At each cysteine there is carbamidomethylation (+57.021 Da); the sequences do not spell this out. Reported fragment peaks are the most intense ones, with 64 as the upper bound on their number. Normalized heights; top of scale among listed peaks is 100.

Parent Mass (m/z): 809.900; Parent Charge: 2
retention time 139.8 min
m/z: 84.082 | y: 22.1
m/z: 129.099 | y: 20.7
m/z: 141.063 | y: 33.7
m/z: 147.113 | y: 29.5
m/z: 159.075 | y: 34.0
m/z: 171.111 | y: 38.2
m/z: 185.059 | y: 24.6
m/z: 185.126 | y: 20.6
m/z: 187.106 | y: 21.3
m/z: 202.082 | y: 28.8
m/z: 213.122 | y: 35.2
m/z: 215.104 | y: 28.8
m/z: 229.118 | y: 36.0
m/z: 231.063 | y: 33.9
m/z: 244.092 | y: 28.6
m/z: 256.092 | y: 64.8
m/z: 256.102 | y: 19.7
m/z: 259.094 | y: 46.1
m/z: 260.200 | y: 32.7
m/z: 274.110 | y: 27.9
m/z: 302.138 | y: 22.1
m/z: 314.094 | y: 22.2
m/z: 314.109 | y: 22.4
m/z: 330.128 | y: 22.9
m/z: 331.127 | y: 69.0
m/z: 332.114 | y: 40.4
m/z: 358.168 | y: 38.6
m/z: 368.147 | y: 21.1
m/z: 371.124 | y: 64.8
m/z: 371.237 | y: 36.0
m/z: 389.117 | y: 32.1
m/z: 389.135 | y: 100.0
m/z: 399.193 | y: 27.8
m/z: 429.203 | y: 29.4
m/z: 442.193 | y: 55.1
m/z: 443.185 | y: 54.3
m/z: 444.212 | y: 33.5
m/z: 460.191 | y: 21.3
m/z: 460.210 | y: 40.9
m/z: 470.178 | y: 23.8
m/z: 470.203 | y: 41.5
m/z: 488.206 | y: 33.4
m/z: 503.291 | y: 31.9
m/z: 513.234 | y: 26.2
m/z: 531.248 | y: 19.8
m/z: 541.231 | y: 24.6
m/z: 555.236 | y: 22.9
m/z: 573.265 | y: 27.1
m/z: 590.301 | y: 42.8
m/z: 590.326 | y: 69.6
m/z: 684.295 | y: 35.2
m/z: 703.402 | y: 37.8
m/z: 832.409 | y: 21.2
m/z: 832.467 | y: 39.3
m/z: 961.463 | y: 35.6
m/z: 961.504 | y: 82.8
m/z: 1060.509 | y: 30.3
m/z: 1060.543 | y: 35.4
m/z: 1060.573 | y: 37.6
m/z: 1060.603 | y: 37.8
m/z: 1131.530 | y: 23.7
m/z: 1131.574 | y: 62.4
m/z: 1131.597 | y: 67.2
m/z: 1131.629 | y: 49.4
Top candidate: GTDDVAVEELSNEIK - near certain, 99%
PTMs: none | Calculated mass: 1617.7734 Da | Share of listed intensity explained: 48% | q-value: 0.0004 | Observed mass: 1617.785 Da
Annotation: {"389.135": "b4", "590.326": "y5", "331.127": "int SNE", "1131.597": "y10", "256.092": "b3-H2O", "371.124": "b4-H2O", "460.210": "a5", "332.114": "int TDD", "832.467": "y7", "358.168": "int VEE", "703.402": "y6", "371.237": "y3-H2O", "961.463": "y8", "1060.543": "y9", "159.075": "b2", "141.063": "b2-H2O", "444.212": "int ELSN", "488.206": "b5", "260.200": "y2", "503.291": "y4", "147.113": "y1", "429.203": "int AVEE", "274.110": "b3", "541.231": "b6-H2O", "470.178": "b5-H2O", "330.128": "int DDV", "84.082": "imm K-NH3"}

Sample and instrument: The sample originates from Xenopus laevis. Enzyme used for proteolysis: trypsin.